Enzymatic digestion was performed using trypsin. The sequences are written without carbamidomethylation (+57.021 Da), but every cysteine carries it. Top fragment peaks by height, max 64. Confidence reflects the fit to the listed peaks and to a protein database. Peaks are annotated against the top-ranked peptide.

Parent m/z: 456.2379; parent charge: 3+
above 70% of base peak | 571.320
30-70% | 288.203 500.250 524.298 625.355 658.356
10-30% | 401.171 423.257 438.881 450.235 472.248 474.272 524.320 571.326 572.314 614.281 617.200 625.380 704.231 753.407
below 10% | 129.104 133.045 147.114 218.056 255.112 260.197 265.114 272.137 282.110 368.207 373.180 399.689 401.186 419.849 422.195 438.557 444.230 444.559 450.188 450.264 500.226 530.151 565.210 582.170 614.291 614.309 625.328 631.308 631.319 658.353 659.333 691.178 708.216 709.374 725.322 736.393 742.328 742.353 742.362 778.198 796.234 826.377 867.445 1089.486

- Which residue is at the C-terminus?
  Lysine, written K.

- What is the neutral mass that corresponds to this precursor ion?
  Take the m/z, subtract 1.00728, multiply what remains by 3, and you get 1365.692 Da.

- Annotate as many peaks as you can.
  147.114 [y1], 260.197 [y2], 423.257 [y3], 524.298 [y4], 625.355 [y5], 753.407 [y6], 867.445 [y7], 272.137 [b2], 401.171 [b3], 500.250 [b4], 614.291 [b5], 742.353 [b6], 422.195 [b7²⁺], 736.393 [y6-NH3], 368.207 [y6-H2O²⁺], 255.112 [b2-NH3], 725.322 [b6-NH3], 826.377 [b7-NH3], 1089.486 [b9-H2O], 373.180 [a3], 472.248 [a4], 450.235 [precursor-H2O³⁺]

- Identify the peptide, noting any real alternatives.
  DREVNQTTYIK
Match confidence: very strong, 99%
Next best: none found

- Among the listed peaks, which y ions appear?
  y1, y2, y3, y4, y5, y6 and y7.

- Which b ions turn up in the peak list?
  b2, b3, b4, b5, b6 and b7.

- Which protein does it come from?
  Phospholipid-transporting ATPase (D915_003458, A0A4E0RFL8), residues 138 to 148.